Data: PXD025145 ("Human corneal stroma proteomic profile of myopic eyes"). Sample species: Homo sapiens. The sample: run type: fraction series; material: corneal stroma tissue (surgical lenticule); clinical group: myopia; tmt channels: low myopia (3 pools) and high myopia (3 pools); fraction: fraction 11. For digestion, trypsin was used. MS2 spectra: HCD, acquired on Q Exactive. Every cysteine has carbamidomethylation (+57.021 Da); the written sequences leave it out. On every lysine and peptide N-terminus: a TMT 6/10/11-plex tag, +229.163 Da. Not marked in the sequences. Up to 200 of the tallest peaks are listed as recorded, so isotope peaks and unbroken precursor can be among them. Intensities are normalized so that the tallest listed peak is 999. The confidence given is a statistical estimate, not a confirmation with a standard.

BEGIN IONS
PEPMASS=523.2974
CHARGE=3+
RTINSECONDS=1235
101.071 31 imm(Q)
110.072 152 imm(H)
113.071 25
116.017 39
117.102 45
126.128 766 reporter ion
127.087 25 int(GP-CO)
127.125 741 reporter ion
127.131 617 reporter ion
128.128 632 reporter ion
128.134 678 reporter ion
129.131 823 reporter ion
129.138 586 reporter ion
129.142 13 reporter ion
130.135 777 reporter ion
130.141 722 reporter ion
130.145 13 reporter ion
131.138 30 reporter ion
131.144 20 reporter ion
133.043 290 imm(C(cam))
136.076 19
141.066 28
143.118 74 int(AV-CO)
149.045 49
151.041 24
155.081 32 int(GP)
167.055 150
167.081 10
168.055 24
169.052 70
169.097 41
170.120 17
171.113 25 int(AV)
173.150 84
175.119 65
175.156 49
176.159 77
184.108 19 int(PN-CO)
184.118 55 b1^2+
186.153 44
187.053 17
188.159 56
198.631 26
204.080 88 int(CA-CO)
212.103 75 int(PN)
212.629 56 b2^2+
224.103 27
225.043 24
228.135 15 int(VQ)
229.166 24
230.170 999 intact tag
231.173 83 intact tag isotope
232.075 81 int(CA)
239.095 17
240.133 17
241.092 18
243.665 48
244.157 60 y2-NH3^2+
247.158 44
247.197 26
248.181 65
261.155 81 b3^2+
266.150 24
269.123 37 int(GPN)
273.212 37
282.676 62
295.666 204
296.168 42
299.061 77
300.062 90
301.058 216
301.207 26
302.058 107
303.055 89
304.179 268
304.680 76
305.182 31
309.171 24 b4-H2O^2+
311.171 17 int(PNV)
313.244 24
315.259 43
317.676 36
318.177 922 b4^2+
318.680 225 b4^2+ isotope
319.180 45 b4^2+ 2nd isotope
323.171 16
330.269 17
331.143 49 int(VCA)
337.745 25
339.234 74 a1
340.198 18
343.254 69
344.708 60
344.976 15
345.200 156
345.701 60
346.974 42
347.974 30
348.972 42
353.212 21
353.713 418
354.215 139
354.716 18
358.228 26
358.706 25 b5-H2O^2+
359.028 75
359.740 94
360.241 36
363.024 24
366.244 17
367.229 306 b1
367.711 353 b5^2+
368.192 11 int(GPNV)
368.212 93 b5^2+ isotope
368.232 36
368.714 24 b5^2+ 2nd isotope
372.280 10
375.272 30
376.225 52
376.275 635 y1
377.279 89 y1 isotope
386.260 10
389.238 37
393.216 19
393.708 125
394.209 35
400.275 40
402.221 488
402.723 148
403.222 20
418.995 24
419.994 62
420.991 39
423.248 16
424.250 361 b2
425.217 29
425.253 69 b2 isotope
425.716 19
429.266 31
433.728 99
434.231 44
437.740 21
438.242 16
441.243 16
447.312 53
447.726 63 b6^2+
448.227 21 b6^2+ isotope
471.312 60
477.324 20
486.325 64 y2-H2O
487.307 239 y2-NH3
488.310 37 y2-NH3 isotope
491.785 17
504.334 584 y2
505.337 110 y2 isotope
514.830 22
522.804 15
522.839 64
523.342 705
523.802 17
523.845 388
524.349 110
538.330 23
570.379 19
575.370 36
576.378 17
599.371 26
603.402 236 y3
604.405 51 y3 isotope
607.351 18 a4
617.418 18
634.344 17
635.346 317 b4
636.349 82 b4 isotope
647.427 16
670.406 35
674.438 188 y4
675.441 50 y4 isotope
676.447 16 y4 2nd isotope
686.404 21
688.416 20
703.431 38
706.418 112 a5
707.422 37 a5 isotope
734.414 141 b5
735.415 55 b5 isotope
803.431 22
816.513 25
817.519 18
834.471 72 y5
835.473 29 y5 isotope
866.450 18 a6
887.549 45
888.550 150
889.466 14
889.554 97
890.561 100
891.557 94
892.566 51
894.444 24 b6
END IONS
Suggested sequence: HGPNVCAVQK - 0.99
PTMs: only the fixed ones | Monoisotopic mass: 1566.8706 Da | Error: -0.2 ppm | Share of listed intensity explained: 65% | Backbone bonds with an ion: 9 of 9 | Source protein: Transforming growth factor-beta-induced protein ig-h3 (TGFBI, Q15582) | Protein positions: 44-53 | Measured neutral mass: 1566.870 Da | Specificity: one end was not made by the enzyme